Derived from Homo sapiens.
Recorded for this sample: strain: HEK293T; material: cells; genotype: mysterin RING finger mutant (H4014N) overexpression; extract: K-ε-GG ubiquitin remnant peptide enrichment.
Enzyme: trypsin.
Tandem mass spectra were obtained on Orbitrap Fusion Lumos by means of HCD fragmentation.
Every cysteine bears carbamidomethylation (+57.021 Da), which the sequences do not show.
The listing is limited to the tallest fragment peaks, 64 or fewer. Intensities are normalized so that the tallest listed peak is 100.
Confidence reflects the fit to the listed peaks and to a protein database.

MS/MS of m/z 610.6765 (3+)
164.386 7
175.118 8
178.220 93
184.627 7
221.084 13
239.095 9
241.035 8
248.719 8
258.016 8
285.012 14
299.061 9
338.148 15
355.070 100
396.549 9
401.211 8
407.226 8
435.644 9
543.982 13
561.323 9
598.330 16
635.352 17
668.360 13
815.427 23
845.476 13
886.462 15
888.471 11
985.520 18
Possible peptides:
1. AEHVVVPIVAFNK[+114.0429]HR - near certain
Modifications: a diglycine remnant of ubiquitin on K13 | Elemental formula: C83H132N26O21 | Theoretical neutral mass: 1829.0060 Da | Error: +0.9 ppm | Cleavages seen: 8 of 14 | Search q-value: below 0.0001 | From protein: MORC family CW-type zinc finger protein 3 (MORC3, Q14149) | Protein's organism: Homo sapiens
Peak identities:
164.386 7 ?
175.118 8 y1
178.220 93 ?
184.627 7 ?
221.084 13 ?
239.095 9 ?
241.035 8 ?
248.719 8 ?
258.016 8 ?
285.012 14 ?
299.061 9 ?
338.148 15 b3
355.070 100 ?
396.549 9 ?
401.211 8 ?
407.226 8 ?
435.644 9 ?
543.982 13 y13+++
561.323 9 ?
598.330 16 y9++
635.352 17 b6
668.360 13 y4
815.427 23 y5
845.476 13 b8
886.462 15 y6
888.471 11 ?
985.520 18 y7